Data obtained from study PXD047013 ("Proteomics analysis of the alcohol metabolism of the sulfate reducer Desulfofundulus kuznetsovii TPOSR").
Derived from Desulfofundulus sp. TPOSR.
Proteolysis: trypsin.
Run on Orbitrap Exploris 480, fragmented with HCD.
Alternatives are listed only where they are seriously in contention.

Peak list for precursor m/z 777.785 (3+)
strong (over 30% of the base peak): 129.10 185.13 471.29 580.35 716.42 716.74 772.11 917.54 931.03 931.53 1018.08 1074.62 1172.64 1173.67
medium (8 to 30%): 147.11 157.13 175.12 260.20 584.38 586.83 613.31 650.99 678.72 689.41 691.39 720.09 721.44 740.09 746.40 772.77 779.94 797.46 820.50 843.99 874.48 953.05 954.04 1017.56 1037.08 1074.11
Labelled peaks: y1 (147.11); y2 (260.20); y4 (471.29); y5 (584.38); y6 (721.44); y7 (820.50); y10^2+ (580.35); y13^2+ (779.94); y14^2+ (843.99); y15^2+ (917.54); y16^2+ (953.05); y17^2+ (1017.56); y17^3+ (678.72); y18^2+ (1074.11); y19^3+ (740.09); b2 (185.13); b10 (1172.64); b10^2+ (586.83); b15^2+ (874.48); b16^2+ (931.03); y1-H2O (129.10); a2 (157.13); parent-NH3^3+ (772.11); internal PNKVHI (689.41); b16^2+ isotope (931.53); y18^2+ isotope (1074.62)
Top candidate: LAIEAFKQRDPNKVHIPNIK
Assignment confidence: very strong
Lower-ranked matches: none
Monoisotopic mass: 2330.3223 Da | Protein: Carbon monoxide dehydrogenase (SAMN02745219_00985, A0A1M6DNM0) | Residues: 403-422 | Observed mass: 2330.333 Da